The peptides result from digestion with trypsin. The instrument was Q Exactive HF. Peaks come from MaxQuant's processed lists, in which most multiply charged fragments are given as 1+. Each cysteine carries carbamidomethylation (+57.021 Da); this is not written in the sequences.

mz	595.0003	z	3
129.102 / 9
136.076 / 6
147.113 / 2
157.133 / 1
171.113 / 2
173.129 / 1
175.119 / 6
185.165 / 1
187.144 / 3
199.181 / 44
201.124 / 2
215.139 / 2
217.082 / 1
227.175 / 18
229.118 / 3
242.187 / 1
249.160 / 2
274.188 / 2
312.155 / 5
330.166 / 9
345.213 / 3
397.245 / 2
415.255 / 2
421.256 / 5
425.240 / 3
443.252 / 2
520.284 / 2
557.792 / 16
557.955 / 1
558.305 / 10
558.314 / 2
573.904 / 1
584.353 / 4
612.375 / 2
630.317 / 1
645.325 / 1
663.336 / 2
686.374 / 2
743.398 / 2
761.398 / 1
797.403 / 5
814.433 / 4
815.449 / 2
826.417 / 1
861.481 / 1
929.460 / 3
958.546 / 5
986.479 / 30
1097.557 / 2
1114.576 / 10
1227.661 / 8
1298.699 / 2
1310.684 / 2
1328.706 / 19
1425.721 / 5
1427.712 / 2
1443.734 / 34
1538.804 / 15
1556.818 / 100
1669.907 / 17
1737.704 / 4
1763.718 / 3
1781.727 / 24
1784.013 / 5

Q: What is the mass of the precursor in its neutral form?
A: Neutral mass: 1781.979 Da; formula: (m/z − 1.00728) × 3.

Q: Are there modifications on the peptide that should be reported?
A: None.

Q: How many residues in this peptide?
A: Peptide length = 15 residues.

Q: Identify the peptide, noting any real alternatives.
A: LILDTIKGDQQHFVR (0.99)

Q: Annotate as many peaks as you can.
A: 175.12 y1, 187.14 internal TI-CO, 199.18 a2, 201.12 internal LD-CO, 215.14 internal TI, 217.08 internal DT, 227.18 b2, 229.12 internal LD, 242.19 internal IK, 274.19 y2, 312.16 internal LDT-H2O, 330.17 internal LDT, 421.26 y3, 443.25 internal ILDT, 557.79 y9 2+, 558.31 y4, 686.37 y5, 797.40 y6-NH3, 814.43 y6, 929.46 y7, 986.48 y8, 1097.56 y9-NH3, 1114.58 y9, 1227.66 y10, 1328.71 y11, 1425.72 y12-H2O, 1443.73 y12, 1538.80 y13-H2O, 1556.82 y13, 1669.91 y14

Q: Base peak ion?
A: Ion: y13. m/z: 1556.818. Corresponds to the last 13 residues (LDTIKGDQQHFVR), charge 1+.

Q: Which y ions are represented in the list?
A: y1, y2, y3, y4, y5, y6, y7, y8, y9, y10, y11, y12, y13 and y14.

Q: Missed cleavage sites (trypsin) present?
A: Cleavage did not occur after K7; the total is 1.